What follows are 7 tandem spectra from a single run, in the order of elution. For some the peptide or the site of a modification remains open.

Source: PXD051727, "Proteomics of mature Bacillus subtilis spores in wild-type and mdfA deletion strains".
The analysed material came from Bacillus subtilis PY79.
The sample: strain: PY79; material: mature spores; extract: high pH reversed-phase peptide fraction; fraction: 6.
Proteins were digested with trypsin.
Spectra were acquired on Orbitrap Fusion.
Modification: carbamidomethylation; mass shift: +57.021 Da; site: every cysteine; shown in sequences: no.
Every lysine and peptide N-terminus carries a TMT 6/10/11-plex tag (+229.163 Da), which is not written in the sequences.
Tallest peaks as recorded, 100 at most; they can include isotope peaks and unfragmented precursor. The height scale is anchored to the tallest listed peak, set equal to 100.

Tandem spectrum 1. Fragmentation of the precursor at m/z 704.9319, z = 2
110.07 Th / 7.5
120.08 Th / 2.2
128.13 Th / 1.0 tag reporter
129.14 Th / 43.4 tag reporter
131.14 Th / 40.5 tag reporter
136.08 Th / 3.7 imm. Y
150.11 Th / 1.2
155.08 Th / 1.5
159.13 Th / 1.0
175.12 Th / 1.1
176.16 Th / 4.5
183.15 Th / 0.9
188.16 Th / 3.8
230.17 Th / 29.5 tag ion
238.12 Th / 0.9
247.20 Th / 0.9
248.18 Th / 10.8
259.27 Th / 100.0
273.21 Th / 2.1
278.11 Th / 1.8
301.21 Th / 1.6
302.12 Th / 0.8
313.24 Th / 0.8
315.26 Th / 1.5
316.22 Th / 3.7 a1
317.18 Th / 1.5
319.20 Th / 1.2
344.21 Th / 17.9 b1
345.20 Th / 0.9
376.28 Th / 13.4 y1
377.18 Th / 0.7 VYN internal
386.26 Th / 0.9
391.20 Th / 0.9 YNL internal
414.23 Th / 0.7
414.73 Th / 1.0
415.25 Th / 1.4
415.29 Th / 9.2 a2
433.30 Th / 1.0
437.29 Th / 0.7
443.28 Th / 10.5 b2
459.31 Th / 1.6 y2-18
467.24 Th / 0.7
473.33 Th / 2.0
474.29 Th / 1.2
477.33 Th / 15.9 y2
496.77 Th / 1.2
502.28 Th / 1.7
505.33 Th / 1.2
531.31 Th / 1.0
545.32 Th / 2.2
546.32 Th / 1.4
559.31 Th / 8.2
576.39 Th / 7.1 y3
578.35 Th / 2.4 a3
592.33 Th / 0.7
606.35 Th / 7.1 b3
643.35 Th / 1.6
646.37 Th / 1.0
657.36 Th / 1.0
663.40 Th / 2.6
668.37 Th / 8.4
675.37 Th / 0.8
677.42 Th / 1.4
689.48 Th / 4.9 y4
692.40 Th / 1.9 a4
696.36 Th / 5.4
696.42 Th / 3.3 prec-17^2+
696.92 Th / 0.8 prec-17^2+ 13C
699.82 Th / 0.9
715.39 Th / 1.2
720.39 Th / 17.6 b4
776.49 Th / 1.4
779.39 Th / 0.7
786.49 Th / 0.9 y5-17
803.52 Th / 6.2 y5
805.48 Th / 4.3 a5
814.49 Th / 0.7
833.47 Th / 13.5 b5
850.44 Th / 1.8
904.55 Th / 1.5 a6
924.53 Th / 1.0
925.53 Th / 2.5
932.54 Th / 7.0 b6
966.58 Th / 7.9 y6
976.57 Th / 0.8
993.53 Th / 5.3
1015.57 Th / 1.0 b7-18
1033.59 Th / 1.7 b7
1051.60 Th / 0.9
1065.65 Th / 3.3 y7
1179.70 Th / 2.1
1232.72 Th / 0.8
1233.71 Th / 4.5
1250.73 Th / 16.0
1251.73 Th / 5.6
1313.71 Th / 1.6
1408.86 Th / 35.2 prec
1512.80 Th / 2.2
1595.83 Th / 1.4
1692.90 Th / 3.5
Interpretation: NVYNLVTK, 0.99
Bonds covered: 7 of 7 | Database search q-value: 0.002 | Source protein: Iron-sulfur cluster assembly protein SufB (sufB, O32162) | Protein positions: 267-274 | Organism: Bacillus subtilis | Precursor neutral mass: 1407.849 Da

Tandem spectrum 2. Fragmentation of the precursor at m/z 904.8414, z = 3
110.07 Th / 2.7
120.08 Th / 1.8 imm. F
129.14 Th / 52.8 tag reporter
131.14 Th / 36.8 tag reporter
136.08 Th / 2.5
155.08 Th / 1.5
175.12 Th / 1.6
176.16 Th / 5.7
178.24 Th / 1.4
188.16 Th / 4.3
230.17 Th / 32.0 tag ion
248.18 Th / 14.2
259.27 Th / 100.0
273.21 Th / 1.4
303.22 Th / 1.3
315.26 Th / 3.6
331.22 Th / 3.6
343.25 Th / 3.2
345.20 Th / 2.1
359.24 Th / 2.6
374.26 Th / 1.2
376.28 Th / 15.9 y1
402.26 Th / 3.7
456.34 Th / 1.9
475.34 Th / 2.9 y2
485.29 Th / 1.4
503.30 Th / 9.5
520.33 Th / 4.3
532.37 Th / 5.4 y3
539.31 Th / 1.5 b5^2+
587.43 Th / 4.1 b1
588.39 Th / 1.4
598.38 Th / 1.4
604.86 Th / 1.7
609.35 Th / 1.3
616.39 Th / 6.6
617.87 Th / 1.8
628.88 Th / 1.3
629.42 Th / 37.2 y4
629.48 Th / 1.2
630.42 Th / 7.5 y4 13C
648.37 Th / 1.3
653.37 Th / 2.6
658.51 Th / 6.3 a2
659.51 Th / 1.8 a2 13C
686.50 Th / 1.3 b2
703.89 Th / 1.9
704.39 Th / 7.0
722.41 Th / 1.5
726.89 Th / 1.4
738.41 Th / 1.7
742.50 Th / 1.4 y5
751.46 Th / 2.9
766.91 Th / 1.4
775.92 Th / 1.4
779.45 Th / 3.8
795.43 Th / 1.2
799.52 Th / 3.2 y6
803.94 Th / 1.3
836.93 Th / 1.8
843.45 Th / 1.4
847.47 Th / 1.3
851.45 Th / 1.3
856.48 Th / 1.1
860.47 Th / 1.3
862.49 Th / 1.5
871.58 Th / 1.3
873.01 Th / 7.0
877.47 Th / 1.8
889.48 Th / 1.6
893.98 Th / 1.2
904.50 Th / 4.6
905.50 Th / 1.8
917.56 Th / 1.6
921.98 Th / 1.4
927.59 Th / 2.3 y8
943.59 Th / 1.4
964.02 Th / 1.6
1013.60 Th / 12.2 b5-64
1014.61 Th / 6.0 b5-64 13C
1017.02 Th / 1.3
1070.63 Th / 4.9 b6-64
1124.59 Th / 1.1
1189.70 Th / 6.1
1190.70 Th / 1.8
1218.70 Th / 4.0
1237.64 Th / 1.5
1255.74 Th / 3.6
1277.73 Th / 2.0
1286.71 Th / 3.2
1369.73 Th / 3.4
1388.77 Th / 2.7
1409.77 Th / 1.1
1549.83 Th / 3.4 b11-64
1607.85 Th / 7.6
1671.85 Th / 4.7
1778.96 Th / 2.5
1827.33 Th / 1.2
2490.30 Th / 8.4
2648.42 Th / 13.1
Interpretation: KVM[Oxidation]EDGFSTSGGLGAGLPGVK at M+2, 0.99
Bonds covered: 10 of 20 | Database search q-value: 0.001 | Source protein: Serine/threonine-protein kinase RsbT (rsbT, P42411) | Protein positions: 88-108 | Organism: Bacillus subtilis | Precursor neutral mass: 2711.502 Da (M+2 peak)

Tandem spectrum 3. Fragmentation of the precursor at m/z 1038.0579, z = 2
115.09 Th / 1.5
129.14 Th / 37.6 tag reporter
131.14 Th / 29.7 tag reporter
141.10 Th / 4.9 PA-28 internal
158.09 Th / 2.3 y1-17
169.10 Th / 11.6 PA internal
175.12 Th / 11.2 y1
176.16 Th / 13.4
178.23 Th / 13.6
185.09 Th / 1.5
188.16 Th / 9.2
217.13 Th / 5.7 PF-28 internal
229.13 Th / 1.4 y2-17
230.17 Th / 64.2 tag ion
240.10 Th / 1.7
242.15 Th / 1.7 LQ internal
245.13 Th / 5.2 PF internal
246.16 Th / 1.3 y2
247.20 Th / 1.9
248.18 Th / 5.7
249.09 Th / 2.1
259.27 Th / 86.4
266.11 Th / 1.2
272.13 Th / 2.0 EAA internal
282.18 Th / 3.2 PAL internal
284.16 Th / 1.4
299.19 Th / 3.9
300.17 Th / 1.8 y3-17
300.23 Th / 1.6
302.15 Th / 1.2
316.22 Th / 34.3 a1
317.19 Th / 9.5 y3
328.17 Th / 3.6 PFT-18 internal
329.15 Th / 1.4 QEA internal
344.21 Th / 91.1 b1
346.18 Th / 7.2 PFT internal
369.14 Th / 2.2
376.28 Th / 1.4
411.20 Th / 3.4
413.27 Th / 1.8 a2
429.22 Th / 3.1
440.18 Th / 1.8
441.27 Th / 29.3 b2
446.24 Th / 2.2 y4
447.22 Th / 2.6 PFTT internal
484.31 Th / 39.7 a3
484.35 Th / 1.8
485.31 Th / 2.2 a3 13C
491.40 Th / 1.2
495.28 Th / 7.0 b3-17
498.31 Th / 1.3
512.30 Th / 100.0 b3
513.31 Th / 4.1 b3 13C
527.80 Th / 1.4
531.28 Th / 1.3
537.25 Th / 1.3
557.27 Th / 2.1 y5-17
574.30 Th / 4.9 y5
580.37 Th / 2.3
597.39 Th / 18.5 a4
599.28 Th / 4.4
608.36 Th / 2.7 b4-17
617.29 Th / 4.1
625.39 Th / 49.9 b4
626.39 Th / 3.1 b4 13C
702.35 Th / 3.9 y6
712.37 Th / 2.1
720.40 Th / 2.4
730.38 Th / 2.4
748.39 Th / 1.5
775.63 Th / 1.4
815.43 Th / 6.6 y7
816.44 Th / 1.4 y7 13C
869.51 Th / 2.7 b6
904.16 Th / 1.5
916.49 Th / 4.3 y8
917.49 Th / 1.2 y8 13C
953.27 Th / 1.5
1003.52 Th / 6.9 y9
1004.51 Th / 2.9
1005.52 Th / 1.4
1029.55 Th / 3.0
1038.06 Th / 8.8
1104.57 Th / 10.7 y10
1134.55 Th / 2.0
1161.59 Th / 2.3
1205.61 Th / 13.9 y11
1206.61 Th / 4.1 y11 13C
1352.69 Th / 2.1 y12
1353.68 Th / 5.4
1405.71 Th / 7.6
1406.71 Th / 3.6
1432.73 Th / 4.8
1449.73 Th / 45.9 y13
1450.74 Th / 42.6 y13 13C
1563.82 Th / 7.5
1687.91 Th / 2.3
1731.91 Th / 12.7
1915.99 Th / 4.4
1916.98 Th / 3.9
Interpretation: NPALPFTTSTLQQEAAR at M+1, 0.99
Bonds covered: 16 of 16 | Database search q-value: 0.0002 | Source protein: DNA topoisomerase 1 (topA, P39814) | Protein positions: 249-265 | Organism: Bacillus subtilis | Precursor neutral mass: 2074.101 Da (M+1 peak)

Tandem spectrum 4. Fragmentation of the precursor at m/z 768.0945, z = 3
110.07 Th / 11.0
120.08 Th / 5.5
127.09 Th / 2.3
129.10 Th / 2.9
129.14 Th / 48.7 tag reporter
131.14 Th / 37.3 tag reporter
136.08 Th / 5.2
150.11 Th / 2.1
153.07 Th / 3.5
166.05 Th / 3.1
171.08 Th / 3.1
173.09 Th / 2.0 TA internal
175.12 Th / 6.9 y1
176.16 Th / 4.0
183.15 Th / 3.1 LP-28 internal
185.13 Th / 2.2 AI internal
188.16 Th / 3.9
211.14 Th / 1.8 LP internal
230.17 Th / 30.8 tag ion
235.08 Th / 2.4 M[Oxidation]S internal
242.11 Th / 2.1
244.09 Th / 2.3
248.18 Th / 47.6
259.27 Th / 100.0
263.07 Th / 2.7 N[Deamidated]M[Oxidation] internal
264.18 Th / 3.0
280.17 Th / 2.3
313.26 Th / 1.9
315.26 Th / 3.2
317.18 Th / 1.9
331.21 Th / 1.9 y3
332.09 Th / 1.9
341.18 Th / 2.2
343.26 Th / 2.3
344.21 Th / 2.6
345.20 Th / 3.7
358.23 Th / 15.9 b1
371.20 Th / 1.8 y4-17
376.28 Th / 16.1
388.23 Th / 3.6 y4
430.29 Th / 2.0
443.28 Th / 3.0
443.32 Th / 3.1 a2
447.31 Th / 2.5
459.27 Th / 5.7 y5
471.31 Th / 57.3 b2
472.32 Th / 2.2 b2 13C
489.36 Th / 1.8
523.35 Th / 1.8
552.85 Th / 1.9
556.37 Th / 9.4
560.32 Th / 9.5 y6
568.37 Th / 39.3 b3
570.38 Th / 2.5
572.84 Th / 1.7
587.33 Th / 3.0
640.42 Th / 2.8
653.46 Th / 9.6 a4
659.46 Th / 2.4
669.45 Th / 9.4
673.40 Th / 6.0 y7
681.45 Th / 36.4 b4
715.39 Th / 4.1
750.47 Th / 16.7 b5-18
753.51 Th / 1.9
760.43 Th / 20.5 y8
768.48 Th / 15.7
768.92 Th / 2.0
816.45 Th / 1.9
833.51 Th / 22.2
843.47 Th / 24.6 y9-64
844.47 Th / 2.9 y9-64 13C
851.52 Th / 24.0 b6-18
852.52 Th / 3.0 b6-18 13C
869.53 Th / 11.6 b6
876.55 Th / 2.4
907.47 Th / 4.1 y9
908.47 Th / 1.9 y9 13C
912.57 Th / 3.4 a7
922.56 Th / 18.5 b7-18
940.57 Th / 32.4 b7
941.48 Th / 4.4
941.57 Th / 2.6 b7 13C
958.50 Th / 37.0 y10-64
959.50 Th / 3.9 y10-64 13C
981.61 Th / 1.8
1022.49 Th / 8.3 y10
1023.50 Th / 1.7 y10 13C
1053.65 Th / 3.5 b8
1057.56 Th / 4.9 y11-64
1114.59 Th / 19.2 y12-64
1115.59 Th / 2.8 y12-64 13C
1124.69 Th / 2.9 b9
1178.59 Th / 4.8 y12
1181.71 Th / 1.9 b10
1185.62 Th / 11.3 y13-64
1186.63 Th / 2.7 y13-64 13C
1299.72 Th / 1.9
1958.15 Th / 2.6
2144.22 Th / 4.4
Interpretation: QLPISTAIAGVN[Deamidated]M[Oxidation]SLTAGGVR, 0.99
Bonds covered: 18 of 20 | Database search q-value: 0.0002 | Source protein: Oxalate decarboxylase OxdD (oxdD, O34767) | Protein positions: 81-101 | Organism: Bacillus subtilis | Precursor neutral mass: 2301.262 Da

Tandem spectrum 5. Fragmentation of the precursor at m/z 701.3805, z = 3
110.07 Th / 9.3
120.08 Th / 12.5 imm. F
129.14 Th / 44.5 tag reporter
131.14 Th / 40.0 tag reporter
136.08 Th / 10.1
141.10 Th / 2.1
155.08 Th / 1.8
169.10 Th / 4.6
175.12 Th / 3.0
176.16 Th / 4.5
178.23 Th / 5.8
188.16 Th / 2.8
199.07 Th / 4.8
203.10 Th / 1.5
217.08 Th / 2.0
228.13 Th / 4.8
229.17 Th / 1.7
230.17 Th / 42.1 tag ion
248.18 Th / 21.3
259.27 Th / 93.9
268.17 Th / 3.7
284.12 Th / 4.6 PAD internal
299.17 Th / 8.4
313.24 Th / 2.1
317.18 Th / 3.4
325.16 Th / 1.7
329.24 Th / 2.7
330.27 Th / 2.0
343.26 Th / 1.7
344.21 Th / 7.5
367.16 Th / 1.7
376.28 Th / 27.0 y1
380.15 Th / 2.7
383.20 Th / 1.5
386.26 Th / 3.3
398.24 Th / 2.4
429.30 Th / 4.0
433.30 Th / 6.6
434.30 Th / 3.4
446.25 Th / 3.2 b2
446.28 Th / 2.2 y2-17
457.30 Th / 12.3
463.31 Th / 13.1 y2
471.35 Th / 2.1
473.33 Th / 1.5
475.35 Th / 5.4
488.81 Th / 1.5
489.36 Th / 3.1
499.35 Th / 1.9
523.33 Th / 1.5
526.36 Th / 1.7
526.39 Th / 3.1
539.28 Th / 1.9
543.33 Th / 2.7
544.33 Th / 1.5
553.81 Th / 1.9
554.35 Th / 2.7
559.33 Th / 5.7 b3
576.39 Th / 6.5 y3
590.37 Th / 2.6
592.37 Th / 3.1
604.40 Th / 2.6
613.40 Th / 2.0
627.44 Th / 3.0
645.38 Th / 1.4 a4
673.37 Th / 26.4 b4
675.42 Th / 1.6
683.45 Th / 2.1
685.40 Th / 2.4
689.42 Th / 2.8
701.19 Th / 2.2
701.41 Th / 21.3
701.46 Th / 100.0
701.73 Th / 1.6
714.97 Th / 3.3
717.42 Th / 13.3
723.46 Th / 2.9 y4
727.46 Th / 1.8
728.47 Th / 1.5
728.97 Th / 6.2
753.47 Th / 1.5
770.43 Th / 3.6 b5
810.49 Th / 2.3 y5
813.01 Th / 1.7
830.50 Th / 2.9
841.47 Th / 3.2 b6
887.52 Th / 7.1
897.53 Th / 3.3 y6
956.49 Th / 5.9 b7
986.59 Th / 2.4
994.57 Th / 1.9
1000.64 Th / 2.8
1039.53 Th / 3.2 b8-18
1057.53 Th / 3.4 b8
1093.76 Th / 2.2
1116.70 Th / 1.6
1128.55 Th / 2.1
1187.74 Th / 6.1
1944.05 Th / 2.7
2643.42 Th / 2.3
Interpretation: SELNPADTFSSFISK at M+1, 0.99
Bonds covered: 13 of 14 | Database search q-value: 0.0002 | Source protein: Polyketide synthase PksJ (pksJ, P40806) | Protein positions: 986-1000 | Organism: Bacillus subtilis | Precursor neutral mass: 2101.120 Da (M+1 peak)

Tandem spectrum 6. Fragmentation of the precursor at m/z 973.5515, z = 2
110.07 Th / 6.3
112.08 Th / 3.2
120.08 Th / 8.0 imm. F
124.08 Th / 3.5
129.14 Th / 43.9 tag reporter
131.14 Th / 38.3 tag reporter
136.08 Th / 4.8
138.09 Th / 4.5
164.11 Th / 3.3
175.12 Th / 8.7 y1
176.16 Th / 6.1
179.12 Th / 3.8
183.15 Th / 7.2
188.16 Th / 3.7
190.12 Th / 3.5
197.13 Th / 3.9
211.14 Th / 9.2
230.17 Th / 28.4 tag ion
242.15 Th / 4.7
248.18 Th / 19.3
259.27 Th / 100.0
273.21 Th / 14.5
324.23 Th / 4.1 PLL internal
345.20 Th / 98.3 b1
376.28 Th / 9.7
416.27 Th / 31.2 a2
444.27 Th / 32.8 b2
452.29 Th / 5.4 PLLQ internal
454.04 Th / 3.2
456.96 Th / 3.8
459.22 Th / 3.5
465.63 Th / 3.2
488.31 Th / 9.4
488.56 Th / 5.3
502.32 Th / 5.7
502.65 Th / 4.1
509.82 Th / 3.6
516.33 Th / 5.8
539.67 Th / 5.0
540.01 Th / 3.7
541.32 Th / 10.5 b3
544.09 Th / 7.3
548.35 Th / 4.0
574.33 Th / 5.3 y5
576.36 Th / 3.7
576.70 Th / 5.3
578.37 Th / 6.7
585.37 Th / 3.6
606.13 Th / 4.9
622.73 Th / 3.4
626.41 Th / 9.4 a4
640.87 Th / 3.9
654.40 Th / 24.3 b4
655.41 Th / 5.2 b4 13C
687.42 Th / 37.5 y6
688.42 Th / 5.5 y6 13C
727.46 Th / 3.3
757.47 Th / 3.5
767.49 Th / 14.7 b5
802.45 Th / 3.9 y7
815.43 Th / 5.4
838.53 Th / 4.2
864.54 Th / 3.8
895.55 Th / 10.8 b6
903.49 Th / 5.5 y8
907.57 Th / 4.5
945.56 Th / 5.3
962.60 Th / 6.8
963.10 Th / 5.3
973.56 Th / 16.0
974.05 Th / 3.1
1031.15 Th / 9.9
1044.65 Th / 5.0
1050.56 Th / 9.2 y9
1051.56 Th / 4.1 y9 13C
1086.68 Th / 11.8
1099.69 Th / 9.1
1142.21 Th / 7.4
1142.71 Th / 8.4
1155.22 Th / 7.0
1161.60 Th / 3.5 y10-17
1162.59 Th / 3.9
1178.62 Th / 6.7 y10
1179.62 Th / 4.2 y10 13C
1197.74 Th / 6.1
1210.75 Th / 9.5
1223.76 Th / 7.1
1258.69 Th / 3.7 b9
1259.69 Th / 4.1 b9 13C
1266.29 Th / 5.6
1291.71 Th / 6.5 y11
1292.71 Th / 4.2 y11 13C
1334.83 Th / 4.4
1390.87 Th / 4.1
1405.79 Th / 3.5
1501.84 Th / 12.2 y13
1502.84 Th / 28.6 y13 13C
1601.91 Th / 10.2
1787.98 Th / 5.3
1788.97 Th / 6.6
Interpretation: DVPLLQFTDITQIGR at M+1, 0.99
Bonds covered: 11 of 14 | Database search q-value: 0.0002 | Source protein: Riboflavin biosynthesis protein RibD (ribD, P17618) | Protein positions: 336-350 | Organism: Bacillus subtilis | Precursor neutral mass: 1945.088 Da (M+1 peak)

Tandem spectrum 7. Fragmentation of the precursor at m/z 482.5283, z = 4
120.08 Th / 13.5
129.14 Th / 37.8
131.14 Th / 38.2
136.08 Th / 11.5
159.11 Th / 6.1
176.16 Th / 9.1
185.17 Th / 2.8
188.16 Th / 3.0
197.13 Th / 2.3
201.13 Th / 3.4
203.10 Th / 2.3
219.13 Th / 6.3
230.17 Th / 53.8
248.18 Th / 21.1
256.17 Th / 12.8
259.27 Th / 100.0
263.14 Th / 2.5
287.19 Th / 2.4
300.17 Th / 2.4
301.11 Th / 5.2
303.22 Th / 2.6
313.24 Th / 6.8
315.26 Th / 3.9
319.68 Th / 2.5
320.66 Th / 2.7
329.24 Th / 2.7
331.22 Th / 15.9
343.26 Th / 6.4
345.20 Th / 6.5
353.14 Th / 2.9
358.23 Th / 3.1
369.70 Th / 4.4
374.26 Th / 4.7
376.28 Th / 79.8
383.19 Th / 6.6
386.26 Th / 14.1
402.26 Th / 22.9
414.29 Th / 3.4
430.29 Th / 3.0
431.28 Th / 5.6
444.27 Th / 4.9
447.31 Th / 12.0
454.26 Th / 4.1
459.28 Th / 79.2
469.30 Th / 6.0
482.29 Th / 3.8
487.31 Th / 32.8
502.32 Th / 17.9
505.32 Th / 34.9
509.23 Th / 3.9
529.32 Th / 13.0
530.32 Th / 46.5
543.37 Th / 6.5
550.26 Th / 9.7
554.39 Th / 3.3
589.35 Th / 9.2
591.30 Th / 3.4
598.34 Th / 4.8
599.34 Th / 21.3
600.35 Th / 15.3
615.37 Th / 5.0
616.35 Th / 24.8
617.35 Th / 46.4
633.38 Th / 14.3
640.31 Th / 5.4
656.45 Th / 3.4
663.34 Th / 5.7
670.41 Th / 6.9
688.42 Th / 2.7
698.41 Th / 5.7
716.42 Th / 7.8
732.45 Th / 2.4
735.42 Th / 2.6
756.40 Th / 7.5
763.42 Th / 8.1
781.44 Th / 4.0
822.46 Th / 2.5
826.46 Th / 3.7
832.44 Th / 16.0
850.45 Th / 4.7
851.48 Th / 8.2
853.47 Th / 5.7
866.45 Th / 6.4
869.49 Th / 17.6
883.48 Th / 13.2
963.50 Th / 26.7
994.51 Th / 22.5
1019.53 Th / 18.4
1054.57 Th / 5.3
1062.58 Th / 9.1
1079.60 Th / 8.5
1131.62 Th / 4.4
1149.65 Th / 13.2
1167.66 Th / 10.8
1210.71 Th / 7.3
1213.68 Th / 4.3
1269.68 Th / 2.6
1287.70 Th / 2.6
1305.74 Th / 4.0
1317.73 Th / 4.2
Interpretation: unassigned
Precursor neutral mass: 1926.084 Da